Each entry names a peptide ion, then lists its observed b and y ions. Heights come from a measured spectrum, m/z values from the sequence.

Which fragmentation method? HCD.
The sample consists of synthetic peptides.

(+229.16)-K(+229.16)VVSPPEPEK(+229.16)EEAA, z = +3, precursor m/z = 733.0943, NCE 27
• 294.218 50 "b1++"
• 343.752 160 "b2++"
• 393.286 529 "b3++"
• 436.802 799 "b4++"
• 485.328 100 "b5++"
• 501.769 240 "y7++"
• 587.428 50 "b1+"
• 598.376 829 "b7++"
• 614.817 50 "y9++"
• 646.903 20 "b8++"
• 663.343 999 "y10++"
• 686.497 60 "b2+"
• 706.859 80 "y11++"
• 711.424 80 "b9++"
• 776.435 80 "y5+"
• 785.565 150 "b3+"
• 872.597 360 "b4+"
• 905.478 20 "y6+"
• 1002.531 380 "y7+"
• 1131.573 50 "y8+"
• 1195.745 70 "b7+"
• 1228.626 170 "y9+"
• 1325.679 150 "y10+"
• 1412.711 60 "y11+"
• 1511.779 20 "y12+"

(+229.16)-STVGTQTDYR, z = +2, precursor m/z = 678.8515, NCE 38
• 175.119 110 "y1+"
• 317.202 60 "b1+"
• 338.182 999 "y2+"
• 418.250 80 "b2+"
• 517.318 70 "b3+"
• 574.340 50 "b4+"
• 675.387 40 "b5+"
• 803.446 20 "b6+"
• 840.385 20 "y7+"
• 904.494 10 "b7+"
• 939.453 10 "y8+"
• 1019.521 160 "b8+"
• 1040.501 20 "y9+"

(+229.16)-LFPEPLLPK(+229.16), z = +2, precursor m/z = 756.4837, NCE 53
• 343.254 999 "b1+"
• 376.276 340 "y1+"
• 473.328 809 "y2+"
• 490.323 370 "b2+"
• 586.413 50 "y3+"
• 587.375 20 "b3+"
• 716.418 90 "b4+"
• 813.471 10 "b5+"

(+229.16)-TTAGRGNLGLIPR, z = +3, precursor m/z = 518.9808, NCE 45
• 175.119 972 "y1+"
• 272.172 999 "y2+"
• 331.218 243 "b1+"
• 358.716 122 "b5++"
• 385.256 230 "y3+"
• 387.227 27 "b6++"
• 432.266 364 "b2+"
• 444.248 310 "b7++"
• 498.340 149 "y4+"
• 500.790 108 "b8++"
• 503.303 324 "b3+"
• 526.820 27 "y10++"
• 529.301 985 "b9++"
• 555.361 716 "y5+"
• 560.324 283 "b4+"
• 562.338 67 "y11++"
• 585.843 297 "b10++"
• 612.862 81 "y12++"
• 642.385 54 "b11++"
• 668.445 189 "y6+"
• 690.912 40 "b12++"
• 773.447 27 "b6+"
• 782.488 95 "y7+"
• 839.510 338 "y8+"
• 887.490 13 "b7+"
• 1000.574 13 "b8+"
• 1057.595 135 "b9+"
• 1170.679 40 "b10+"

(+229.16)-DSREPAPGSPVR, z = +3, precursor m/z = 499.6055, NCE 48
• 175.119 919 "y1+"
• 274.187 20 "y2+"
• 294.669 450 "b3++"
• 306.677 140 "y6++"
• 345.197 999 "b1+"
• 359.190 150 "b4++"
• 371.240 180 "y3+"
• 407.716 150 "b5++"
• 432.229 190 "b2+"
• 443.235 310 "b6++"
• 458.272 100 "y4+"
• 491.761 90 "b7++"
• 515.294 340 "y5+"
• 520.272 290 "b8++"
• 563.788 260 "b9++"
• 576.810 300 "y11++"
• 588.330 30 "b3+"
• 612.346 819 "y6+"
• 683.383 150 "y7+"
• 780.436 500 "y8+"
• 885.463 30 "b6+"
• 909.479 60 "y9+"

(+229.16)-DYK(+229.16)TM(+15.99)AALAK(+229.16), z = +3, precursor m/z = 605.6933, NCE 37
• 345.197 582 "b1+"
• 376.276 999 "y1+"
• 433.263 285 "b3++"
• 447.313 878 "y2+"
• 483.787 417 "b4++"
• 508.260 165 "b2+"
• 557.304 384 "b5++"
• 560.397 604 "y3+"
• 592.823 329 "b6++"
• 628.341 439 "b7++"
• 631.434 527 "y4+"
• 654.410 66 "y8++"
• 684.883 209 "b8++"
• 702.471 351 "y5+"
• 720.402 165 "b9++"
• 735.941 198 "y9++"
• 849.507 55 "y6+"

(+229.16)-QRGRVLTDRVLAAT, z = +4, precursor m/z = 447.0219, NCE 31
• 120.066 479 "y1+"
• 191.103 62 "y2+"
• 364.230 21 "b4++"
• 385.898 62 "b8+++"
• 437.932 125 "b9+++"
• 470.955 42 "b10+++"
• 508.649 229 "b11+++"
• 532.328 853 "b12+++"
• 556.007 999 "b13+++"
• 578.343 42 "b8++"
• 797.989 21 "b12++"

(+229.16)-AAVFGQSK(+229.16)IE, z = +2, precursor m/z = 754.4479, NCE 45
• 301.207 719 "b1+"
• 372.244 999 "b2+"
• 471.313 490 "b3+"
• 618.381 200 "b4+"
• 624.379 30 "b8++"
• 675.403 110 "b5+"
• 705.434 100 "y4+"
• 803.461 90 "b6+"
• 833.493 20 "y5+"
• 890.493 120 "b7+"
• 1037.583 40 "y7+"
• 1136.651 10 "y8+"
• 1207.688 10 "y9+"

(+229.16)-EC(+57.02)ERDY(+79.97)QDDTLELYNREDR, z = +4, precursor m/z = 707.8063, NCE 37
• 175.119 999 "y1+"
• 290.146 519 "y2+"
• 345.170 70 "y5++"
• 359.213 130 "b1+"
• 402.697 180 "b4++"
• 403.207 40 "y9+++"
• 419.188 80 "y3+"
• 426.702 40 "y6++"
• 460.211 370 "b5++"
• 483.244 659 "y7++"
• 519.243 90 "b2+"
• 547.765 120 "y8++"
• 581.726 120 "b6++"
• 604.307 100 "y9++"
• 645.755 140 "b7++"
• 648.286 160 "b3+"
• 654.831 689 "y10++"
• 689.333 30 "y5+"
• 712.344 410 "y11++"
• 727.646 110 "y16+++"
• 760.782 949 "b9++"
• 769.858 290 "y12++"
• 804.012 70 "b16+++"
• 811.306 410 "b10++"
• 833.887 80 "y13++"
• 847.026 210 "b17+++"
• 867.848 150 "b11++"
• 885.369 529 "b18+++"
• 932.369 539 "b12++"
• 955.402 70 "y14++"
• 988.911 50 "b13++"
• 1012.915 50 "y15++"